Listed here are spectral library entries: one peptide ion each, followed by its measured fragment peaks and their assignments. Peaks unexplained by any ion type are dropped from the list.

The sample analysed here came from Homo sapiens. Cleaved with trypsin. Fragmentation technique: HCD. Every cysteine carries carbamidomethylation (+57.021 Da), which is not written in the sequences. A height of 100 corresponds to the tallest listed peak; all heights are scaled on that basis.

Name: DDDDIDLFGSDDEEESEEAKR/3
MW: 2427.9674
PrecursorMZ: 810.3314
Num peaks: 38
120.081 13 imm. F
175.119 11 y1+
201.123 13 internal DI-CO
203.066 18 a2+
229.118 15 internal DI
231.061 46 b2+
328.078 6 b3-H2O+
344.145 10 internal DDI
346.088 34 b3+
374.251 7 y3+
459.172 12 internal DDDI
461.115 80 b4+
503.294 5 y4+
546.204 14 a5+
574.199 14 b5+
611.266 6 y10++
668.778 8 y11++
671.215 7 b6-H2O+
689.227 18 b6+
712.295 17 y12++
719.368 17 y6+
731.800 7 y13-H2O++
740.806 79 y13++
802.311 5 b7+
805.334 9 y14-H2O++
814.340 100 y14++
848.412 15 y7+
870.882 33 y15++
919.392 9 y16-H2O++
928.396 84 y16++
977.453 16 y8+
984.937 17 y17++
1042.450 6 y18++
1099.964 7 y19++
1106.496 9 y9+
1221.523 7 y10+
1336.552 5 y11+
1480.603 11 y13+
ID confidence: 0.99

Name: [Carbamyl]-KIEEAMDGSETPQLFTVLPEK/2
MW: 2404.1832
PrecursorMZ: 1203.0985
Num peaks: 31
129.102 18 y1-H2O+
147.113 9 y1+
199.108 6 internal TP
226.119 15 internal PQ
227.103 14 internal PE
243.134 9 internal IE
258.145 7 y2-H2O+
276.156 10 y2+
285.193 11 b2+
330.130 8 internal EEA
339.203 17 internal PQL
372.176 7 internal IEE
373.209 100 y3+
397.208 9 b3-NH3+
443.213 6 internal IEEA
486.295 34 y4+
526.251 7 b4-NH3+
585.362 6 y5+
587.322 8 internal PQLFT
597.291 7 b5-NH3+
686.411 13 y6+
833.478 10 y7+
843.358 6 b7-NH3+
1171.671 17 y10+
1216.521 6 b11-H2O+
1217.508 7 b11-NH3+
1234.529 13 b11+
1272.719 9 y11+
1459.645 6 b13+
1545.829 6 y14+
1660.845 9 y15+
ID confidence: 0.99